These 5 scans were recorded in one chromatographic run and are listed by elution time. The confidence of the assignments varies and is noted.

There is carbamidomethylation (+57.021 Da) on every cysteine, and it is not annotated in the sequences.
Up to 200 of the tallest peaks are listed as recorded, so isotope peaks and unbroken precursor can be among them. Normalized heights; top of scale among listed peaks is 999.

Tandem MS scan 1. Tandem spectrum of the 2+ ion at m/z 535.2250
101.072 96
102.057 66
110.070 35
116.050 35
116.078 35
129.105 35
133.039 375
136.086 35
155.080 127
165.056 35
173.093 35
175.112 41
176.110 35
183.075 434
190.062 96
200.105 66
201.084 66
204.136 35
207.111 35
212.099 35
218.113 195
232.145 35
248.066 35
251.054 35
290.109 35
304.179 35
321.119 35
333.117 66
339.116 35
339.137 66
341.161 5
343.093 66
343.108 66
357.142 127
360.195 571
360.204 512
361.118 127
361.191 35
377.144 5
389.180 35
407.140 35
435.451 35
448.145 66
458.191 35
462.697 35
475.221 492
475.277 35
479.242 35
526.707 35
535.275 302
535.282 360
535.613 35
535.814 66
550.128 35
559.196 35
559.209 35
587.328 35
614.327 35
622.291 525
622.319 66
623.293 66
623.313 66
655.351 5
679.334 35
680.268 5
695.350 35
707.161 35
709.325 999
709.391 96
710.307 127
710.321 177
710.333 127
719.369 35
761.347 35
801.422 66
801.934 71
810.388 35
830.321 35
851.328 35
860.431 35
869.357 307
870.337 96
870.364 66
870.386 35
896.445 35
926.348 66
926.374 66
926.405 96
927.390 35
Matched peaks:
133.039 → immonium C(cam)
173.093 → a2
175.112 → y1
183.075 → b2-18
201.084 → b2
232.145 → y2
248.066 → int. CS
333.117 → a3
343.108 → b3-18
360.195 → y4
361.118 → b3
448.145 → b4
458.191 → y5-17
475.221 → y5
526.707 → prec-17^2
622.291 → y6
623.293 → y6 13C
709.325 → y7
710.321 → y7 13C
851.328 → y8-18
869.357 → y8
870.364 → y8 13C
926.374 → y9
927.390 → y9 13C
Potential peptides:
#1 [+42.0106]-TGCSFDGAGR: 90%
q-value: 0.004; Order taken from the database: G7-A8

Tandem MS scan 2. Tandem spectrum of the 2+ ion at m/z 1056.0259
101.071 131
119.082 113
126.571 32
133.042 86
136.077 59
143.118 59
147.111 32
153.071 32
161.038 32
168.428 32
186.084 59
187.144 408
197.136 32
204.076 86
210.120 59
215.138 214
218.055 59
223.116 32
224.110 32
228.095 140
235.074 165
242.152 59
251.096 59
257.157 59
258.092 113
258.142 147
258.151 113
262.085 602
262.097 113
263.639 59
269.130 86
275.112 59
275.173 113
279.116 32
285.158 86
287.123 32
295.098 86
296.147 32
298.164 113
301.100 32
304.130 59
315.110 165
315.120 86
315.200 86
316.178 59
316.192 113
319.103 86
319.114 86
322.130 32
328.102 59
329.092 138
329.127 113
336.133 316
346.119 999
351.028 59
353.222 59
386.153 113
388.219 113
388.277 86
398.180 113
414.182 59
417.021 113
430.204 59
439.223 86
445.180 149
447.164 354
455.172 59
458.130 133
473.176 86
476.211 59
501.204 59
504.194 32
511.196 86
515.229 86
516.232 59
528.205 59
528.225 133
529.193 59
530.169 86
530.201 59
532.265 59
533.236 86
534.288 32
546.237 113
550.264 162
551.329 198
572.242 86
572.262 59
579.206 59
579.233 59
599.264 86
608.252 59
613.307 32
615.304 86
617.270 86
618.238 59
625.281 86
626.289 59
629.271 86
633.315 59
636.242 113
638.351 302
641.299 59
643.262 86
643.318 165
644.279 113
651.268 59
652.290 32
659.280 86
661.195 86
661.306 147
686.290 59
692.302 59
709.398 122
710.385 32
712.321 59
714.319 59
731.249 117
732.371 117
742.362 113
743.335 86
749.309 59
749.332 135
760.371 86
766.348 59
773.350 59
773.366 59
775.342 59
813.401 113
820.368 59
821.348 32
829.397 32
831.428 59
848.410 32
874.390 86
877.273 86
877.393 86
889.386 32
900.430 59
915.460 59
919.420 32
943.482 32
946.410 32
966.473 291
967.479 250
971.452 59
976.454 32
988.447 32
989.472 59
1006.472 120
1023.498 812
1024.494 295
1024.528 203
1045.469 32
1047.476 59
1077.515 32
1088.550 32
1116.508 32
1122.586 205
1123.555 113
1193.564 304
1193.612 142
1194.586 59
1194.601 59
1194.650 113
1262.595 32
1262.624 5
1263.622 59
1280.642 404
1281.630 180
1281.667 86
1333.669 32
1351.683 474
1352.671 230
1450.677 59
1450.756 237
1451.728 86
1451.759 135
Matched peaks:
101.071 → immonium Q
133.042 → immonium C(cam)
136.077 → immonium Y
147.111 → y1
187.144 → a2
197.136 → b2-18
215.138 → b2
258.142 → y2-17
258.151 → int. VAS
275.173 → y2
285.158 → int. GQV
301.100 → int. TCG-18
315.120 → int. GPC
316.192 → b3
319.114 → int. TCG
329.127 → int. PCA
346.119 → int. CGQ
386.153 → int. GPCA
414.182 → int. VGPC
447.164 → int. TCGQ
476.211 → b4
515.229 → b5-18
516.232 → b5-18 13C
533.236 → b5
534.288 → y4-17
551.329 → y4
579.233 → int. PCASY
633.315 → a6
638.351 → y5
644.279 → b6-17
661.306 → b6
709.398 → y6
732.371 → a7
742.362 → b7-18
743.335 → b7-17
760.371 → b7
813.401 → b8-18
831.428 → b8
900.430 → b9-18
966.473 → y8
967.479 → y8 13C
971.452 → b10-18
989.472 → b10
1006.472 → y9-17
1023.498 → y9
1024.494 → y9 13C
1088.550 → b11
1122.586 → y10
1193.612 → y11
1194.601 → y11 13C
1262.624 → y12-18
1263.622 → y12-17
1280.642 → y12
1281.630 → y12 13C
1281.667 → y12 13C
1333.669 → y13-18
1351.683 → y13
1352.671 → y13 13C
1450.756 → y14
1451.759 → y14 13C
Potential peptides:
#1 TITCGQVASAVGPCASYLQK: 90%
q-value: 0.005; Order taken from the database: T1-I2, P13-C14, Y17-L18

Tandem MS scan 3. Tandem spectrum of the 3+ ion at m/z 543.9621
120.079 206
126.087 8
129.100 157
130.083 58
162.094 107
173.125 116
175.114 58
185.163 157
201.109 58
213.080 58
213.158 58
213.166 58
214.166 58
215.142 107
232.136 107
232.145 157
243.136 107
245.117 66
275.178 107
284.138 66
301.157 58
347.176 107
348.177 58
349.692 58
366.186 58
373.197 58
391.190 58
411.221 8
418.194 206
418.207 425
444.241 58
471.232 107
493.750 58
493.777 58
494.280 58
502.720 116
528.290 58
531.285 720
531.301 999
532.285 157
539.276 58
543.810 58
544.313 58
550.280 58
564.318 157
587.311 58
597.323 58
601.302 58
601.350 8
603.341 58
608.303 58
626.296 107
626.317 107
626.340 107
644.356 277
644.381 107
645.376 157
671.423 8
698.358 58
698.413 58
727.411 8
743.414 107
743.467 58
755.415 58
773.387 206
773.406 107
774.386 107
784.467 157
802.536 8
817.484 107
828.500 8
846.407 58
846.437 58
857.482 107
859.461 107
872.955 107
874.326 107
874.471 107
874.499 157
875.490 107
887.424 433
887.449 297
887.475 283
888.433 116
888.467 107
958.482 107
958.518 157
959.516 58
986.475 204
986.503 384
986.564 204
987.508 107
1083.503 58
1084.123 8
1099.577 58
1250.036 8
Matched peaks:
120.079 → immonium F
175.114 → y1
232.136 → y2
347.176 → y3
418.207 → y4
493.750 → b9^2
494.280 → y9-17^2
531.285 → y5
532.285 → y5 13C
539.276 → b5
550.280 → b10^2
608.303 → b6-18
626.317 → b6
644.381 → y6
743.467 → y7
773.387 → b7
774.386 → b7 13C
857.482 → y8
887.449 → b8
888.467 → b8 13C
986.503 → b9
987.508 → b9 13C
1099.577 → b10
Potential peptides:
#1 RPLGDSFNVILAN[+0.9840]GR: 95%
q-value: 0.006; Order taken from the database: R1-D5

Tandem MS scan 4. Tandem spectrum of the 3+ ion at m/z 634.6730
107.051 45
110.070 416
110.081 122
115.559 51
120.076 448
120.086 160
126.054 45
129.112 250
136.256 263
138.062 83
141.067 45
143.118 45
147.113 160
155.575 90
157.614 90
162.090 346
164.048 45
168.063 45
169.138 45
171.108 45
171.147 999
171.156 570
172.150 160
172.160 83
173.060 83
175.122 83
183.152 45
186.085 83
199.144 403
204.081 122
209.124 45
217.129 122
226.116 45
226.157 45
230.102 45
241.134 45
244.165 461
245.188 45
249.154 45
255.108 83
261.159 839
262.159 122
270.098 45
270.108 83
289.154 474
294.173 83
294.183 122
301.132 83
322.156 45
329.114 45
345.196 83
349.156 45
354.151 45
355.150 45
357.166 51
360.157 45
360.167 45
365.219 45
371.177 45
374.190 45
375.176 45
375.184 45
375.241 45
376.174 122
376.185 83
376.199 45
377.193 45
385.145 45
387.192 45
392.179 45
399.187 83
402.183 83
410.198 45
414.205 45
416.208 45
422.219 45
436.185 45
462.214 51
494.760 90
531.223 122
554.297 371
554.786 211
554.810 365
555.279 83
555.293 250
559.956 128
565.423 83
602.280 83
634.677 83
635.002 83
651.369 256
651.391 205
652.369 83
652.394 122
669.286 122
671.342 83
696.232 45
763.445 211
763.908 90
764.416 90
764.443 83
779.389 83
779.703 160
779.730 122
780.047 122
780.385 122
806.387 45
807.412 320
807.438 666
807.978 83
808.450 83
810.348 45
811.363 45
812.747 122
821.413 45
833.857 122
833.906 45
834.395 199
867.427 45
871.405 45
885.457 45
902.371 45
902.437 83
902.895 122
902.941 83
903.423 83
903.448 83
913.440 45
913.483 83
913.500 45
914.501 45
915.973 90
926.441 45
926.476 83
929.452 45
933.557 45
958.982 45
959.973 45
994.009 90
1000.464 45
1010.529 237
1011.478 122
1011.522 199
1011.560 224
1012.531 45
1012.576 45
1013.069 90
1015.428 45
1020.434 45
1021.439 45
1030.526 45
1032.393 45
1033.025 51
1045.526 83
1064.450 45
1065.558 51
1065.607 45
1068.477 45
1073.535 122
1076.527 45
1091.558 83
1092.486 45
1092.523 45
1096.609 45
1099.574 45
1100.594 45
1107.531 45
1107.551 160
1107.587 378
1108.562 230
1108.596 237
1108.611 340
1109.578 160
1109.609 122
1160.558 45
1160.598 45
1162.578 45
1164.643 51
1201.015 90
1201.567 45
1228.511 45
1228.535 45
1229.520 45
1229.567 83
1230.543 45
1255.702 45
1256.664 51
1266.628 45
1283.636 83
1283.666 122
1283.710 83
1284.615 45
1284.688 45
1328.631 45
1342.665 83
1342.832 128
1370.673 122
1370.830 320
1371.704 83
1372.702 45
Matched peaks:
129.112 → immonium R
147.113 → y1
226.157 → y2-18
244.165 → y2
261.159 → a2
262.159 → a2 13C
289.154 → b2
376.185 → b3
377.193 → b3 13C
414.205 → y7-18^2
554.297 → b5-18
634.677 → prec^3
635.002 → prec^3 13C
763.908 → y13^2
764.416 → y13^2 13C
807.438 → y14^2
821.413 → b14-17^2
1096.609 → y9-18
1283.636 → b11-18
1284.615 → b11-17
Potential peptides:
#1 [+26.0157]-VYSPVESIRDEFPIPK: 35%

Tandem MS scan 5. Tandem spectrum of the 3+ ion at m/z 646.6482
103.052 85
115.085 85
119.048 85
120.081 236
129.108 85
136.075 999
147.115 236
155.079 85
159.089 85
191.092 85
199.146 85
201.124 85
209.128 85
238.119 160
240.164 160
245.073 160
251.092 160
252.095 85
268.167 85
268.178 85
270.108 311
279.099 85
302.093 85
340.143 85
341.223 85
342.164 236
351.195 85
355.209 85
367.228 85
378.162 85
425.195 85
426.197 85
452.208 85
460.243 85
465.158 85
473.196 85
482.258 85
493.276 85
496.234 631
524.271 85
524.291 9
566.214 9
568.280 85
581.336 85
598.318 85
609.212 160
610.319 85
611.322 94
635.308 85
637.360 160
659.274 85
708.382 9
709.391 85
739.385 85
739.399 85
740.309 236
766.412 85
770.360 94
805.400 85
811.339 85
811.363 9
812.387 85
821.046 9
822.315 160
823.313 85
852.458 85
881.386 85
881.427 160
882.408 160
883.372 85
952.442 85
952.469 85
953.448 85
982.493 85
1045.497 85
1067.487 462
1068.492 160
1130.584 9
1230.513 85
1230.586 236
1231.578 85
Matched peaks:
115.085 → y2-17^2
136.075 → immonium Y
147.115 → y1
199.146 → a2
209.128 → b2-18
268.167 → int. PGL
270.108 → int. DPG
342.164 → b3
378.162 → int. VYD
465.158 → int. YDAD
473.196 → int. DEID
496.234 → b5
524.271 → y4
637.360 → y5
708.382 → b7
766.412 → y6
881.427 → y7
952.469 → y8
1067.487 → y9
1068.492 → y9 13C
1230.586 → y10
1231.578 → y10 13C
Potential peptides:
#1 [+42.0106]-AIDPGLVYDADEIDYVK: 90%
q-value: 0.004; Order taken from the database: A1-D3, P4-G5, L6-V7, D14-V16

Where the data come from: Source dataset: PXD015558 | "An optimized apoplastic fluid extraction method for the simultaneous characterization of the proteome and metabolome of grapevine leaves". The origin of the sample is Vitis vinifera. Sample details: material: leaf apoplastic fluid; extract: apoplastic proteins, methanol/ammonium acetate precipitated, in-gel trypsin digest. Protease used: trypsin. These spectra were measured on TripleTOF 6600.